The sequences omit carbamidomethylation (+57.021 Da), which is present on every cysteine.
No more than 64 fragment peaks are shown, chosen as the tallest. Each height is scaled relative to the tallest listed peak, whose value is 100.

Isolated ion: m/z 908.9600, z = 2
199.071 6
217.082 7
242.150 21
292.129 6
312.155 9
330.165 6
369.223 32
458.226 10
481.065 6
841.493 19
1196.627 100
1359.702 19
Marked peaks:
* 369.223 = y3 +PPR
* 841.493 = y7
* 1196.627 = y10 +PEE
* 1359.702 = y11 +Y
* 217.082 = b2 +DT
* 330.165 = b3 +L
* 458.226 = b4 +Q
* 199.071 = b2-H2O
* 312.155 = b3-H2O
* 242.150 = int LQ
* 292.129 = int QY
Peptide matches:
- DTLQYPEEPVYLPPR | 90%
Modified residues: none; Elemental formula: C84H125N19O26; Calculated monoisotopic mass: 1815.9043 Da; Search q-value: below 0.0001; Source protein: NADH-quinone oxidoreductase subunit I (nuoI, Q9I0J4); Protein positions: 31-45; Taxon: Pseudomonas aeruginosa; Observed mass: 1815.905 Da

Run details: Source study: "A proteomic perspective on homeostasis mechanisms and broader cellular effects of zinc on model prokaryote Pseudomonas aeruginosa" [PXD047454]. Species of origin: Pseudomonas aeruginosa PAO1. Proteolysis: trypsin. Data were collected on Q Exactive.